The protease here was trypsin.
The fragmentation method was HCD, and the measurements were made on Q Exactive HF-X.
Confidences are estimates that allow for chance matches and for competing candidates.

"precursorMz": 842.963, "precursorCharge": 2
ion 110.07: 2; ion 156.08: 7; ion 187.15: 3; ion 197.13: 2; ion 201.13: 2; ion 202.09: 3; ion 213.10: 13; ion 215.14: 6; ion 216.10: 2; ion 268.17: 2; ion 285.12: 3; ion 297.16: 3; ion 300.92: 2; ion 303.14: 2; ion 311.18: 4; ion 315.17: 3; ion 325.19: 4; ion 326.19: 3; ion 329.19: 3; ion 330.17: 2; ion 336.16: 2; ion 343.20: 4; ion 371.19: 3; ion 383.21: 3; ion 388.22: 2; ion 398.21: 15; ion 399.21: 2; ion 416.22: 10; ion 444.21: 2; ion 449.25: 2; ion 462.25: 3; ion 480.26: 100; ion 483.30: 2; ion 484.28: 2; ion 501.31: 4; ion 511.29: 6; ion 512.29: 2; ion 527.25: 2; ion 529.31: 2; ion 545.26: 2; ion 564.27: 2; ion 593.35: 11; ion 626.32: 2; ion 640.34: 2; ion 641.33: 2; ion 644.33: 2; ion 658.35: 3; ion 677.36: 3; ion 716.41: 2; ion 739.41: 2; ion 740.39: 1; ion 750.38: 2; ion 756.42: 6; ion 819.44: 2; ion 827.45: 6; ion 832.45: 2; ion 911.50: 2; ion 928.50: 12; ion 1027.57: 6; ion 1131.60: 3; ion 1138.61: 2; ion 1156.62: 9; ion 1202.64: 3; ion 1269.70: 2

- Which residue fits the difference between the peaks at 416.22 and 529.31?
  The spacing comes out at 113.09. That corresponds to leucine or isoleucine (L/I), residue mass 113.08.

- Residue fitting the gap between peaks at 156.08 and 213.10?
  Spacing 57.02 -> glycine (G), residue mass 57.02.

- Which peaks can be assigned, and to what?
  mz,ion
156.08,y1 +H
213.10,y2 +G
326.19,y3 +I
383.21,y4 +G
480.26,y5 +P
593.35,y6 +I
756.42,y7 +Y
827.45,y8 +A
928.50,y9 +T
1027.57,y10 +V
1156.62,y11 +E
1269.70,y12 +I
215.14,b2 +LT
329.19,b3 +N
416.22,b4 +S
529.31,b5 +I
658.35,b6 +E
1138.61,y11-H2O
197.13,b2-H2O
311.18,b3-H2O
398.21,b4-H2O
511.29,b5-H2O
640.34,b6-H2O
739.41,b7-H2O
740.39,b7-NH3
911.50,b9-H2O
187.15,a2
388.22,a4
501.31,a5
201.13,int(SI)
202.09,int(NS)
216.10,int(TN)
268.17,int(IPG)
285.12,int(TNS-H2O)
297.16,int(NSI-H2O)
303.14,int(TNS)
315.17,int(NSI)
325.19,int(PGIG)
330.17,int(SIE)
336.16,int(TAY)
444.21,int(NSIE)
449.25,int(TAYI)
110.07,Imm-H

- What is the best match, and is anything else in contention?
  LTNSIEVTAYIPGIGH
How sure: almost certain
Could also be: none in contention

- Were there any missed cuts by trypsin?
  No, none.